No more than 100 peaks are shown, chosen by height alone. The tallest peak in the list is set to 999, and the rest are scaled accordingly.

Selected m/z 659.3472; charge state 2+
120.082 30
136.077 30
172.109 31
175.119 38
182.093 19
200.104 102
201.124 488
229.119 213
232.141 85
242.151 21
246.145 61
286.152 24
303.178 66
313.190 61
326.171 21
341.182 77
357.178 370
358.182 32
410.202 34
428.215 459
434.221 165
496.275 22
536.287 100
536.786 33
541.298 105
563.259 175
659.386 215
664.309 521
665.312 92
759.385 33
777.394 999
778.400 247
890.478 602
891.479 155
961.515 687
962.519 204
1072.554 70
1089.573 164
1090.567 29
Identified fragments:
- 175.119: y1 +R
- 232.141: y2 +G
- 303.178: y3 +A
- 434.221: y4 +M
- 563.259: y5 +E
- 664.309: y6 +T
- 777.394: y7 +L
- 890.478: y8 +I
- 961.515: y9 +A
- 1089.573: y10 +Q
- 229.119: b2 +DL
- 357.178: b3 +Q
- 428.215: b4 +A
- 541.298: b5 +I
- 286.152: y3-17
- 759.385: y7-18
- 1072.554: y10-17
- 536.287: y10-18^2+
- 410.202: b4-18
- 201.124: a2
- 172.109: int QA-28
- 200.104: int QA
- 242.151: int LQ
- 313.190: int LQA
- 358.182: b3 isotope
- 536.786: y10-18^2+ isotope
- 665.312: y6 isotope
- 778.400: y7 isotope
- 891.479: y8 isotope
- 962.519: y9 isotope
- 1090.567: y10 isotope
Call: DLQAILTEMAGR
ID confidence: confident
Other contenders: -
Mods: none; Monoisotopic mass: 1316.6758 Da; Precursor error: +3.0 ppm; Backbone bonds with an ion: 10 of 11; From protein: Helicase HerA-like C-terminal domain-containing protein (BruAb1_0585, Q57EH1); Neutral mass: 1316.680 Da; Residues the ladder does not order: D1-L2

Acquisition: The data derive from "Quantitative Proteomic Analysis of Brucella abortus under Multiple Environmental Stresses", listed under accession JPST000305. Sampled organism(s): Brucella abortus. The sample: strain: 104-M; material: cells. The protease here was trypsin. The instrument was Q Exactive.